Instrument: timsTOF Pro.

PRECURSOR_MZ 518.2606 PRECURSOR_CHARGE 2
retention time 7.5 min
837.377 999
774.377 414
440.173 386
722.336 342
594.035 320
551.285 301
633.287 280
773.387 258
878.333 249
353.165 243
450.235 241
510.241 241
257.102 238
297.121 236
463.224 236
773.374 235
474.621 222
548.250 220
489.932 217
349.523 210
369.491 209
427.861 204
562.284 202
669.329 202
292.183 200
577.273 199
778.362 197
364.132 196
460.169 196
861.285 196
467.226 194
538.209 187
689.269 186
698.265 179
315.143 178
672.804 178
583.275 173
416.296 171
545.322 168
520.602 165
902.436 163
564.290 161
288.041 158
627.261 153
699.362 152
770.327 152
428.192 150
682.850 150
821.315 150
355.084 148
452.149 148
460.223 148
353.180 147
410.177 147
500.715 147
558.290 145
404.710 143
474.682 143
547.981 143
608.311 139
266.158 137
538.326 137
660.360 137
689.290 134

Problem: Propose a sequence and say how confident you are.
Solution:
  VVDNGTGM[Oxidation]VK | secure

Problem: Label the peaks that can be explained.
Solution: y7-17(2+) (353.17), y4 (450.24), b5-18 (467.23), y5 (551.29), y6 (608.31), y7 (722.34), y8-64 (773.37), y8 (837.38)

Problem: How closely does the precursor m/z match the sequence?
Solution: The calculated m/z comes out at 518.2606, for an error of 0.0 ppm.